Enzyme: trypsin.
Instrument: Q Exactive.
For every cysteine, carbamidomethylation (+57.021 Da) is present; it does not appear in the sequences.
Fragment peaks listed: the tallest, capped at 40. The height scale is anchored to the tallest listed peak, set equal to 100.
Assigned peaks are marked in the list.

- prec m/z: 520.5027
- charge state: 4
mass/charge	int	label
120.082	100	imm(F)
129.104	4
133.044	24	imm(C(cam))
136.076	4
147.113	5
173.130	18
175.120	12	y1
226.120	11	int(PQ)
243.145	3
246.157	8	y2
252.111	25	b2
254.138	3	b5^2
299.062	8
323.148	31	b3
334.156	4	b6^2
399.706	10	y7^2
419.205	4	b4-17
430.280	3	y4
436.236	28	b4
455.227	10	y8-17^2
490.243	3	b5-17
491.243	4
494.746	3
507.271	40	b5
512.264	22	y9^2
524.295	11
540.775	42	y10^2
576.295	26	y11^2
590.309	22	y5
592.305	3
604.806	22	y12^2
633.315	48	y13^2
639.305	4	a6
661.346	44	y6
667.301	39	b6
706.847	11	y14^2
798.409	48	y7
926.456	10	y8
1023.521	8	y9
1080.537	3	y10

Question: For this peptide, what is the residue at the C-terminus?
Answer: Arginine (R)

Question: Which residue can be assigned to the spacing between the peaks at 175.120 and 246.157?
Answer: The two peaks differ by 71.037; this matches alanine (A), residue mass 71.037.

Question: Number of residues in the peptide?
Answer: The peptide is 20 residues long.

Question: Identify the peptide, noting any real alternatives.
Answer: NHALACFGGAGPQHACAIAR - 99%